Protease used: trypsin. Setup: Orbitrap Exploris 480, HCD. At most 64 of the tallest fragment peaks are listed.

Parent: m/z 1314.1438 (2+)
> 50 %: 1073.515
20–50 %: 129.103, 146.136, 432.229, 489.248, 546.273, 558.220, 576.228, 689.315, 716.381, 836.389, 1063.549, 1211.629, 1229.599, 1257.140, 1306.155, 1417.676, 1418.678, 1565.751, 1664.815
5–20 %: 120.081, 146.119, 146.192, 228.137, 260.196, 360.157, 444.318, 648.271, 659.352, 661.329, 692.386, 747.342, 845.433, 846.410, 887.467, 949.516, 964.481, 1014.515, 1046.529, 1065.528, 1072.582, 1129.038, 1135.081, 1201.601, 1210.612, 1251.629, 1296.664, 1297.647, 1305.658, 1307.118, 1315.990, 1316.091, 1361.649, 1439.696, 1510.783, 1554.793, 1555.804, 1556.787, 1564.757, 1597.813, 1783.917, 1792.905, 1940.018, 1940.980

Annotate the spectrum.
y4+ 432.229; y5+ +G 489.248; y6+ +G 546.273; y7+ +L 659.352; y8+ +G 716.381; y9+ +E 845.433; y11+ +PM 1073.515; y13+ +GV 1229.599; y15+ +GM 1417.676; y16+ +F 1564.757; b3+ +DPF 360.157; b5+ +SE 576.228; b6+ +I 689.315; b7+ +F 836.389; b8+ +K 964.481; b9+ +V 1063.549; b10+ +F 1210.612; b14+ 1554.793; y1-H2O+ 129.103; b5-H2O+ 558.220; b9-NH3+ 1046.529; internal-GLG 228.137; imm(F) 120.081; y15+ isotope 1418.678; b14+ isotope 1555.804

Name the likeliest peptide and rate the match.
1. DPFSEIFKVFGMGVPMEGLGGPMGK, probability 0.99

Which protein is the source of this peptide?
Heat shock protein Hsp20 (hsp20, Q6LZE5, Methanococcus maripaludis), residues 8 to 32.

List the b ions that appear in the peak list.
b3, b5, b6, b7, b8, b9, b10 and b14.

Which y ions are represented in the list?
y4, y5, y6, y7, y8, y9, y11, y13, y15 and y16.